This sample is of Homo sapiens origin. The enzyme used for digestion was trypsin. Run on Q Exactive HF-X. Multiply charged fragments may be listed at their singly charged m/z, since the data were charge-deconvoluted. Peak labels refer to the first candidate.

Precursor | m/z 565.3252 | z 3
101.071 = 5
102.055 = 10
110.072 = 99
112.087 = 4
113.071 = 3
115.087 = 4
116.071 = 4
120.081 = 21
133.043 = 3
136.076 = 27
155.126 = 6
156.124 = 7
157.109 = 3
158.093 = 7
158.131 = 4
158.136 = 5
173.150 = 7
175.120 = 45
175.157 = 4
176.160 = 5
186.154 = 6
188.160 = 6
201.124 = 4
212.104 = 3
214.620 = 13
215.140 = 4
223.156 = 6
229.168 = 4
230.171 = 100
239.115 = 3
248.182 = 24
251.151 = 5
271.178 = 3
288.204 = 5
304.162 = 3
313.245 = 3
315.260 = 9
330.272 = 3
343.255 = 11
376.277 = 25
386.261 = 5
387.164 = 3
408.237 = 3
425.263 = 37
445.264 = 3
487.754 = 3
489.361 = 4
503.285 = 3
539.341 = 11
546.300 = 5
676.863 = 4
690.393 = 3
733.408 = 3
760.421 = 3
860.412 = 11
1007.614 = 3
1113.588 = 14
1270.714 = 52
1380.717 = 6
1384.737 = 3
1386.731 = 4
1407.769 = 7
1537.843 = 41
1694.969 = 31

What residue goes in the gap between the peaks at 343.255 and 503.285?
Measured gap 160.030 versus residue mass 160.031: a match to cysteine (C) with carbamidomethylation.

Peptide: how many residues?
9 amino acid residues.

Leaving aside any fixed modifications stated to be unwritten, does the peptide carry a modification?
Yes, it bears a TMT 6/10/11-plex tag on the N-terminus, carbamidomethylation on C2 and a TMT 6/10/11-plex tag on K4.

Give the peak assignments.
175.12 = y1, 288.20 = y2, 425.26 = y3, 343.26 = b1, 503.29 = b2, 1007.61 = b4, 157.11 = y1-18, 158.09 = y1-17, 271.18 = y2-17, 408.24 = y3-17, 315.26 = a1, 110.07 = immonium H, 112.09 = immonium R-17, 120.08 = immonium F, 133.04 = immonium C(cam), 230.17 = cleaved tag

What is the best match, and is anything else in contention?
* (tmt)-IC(cam)FK(tmt)FDHLR, 99%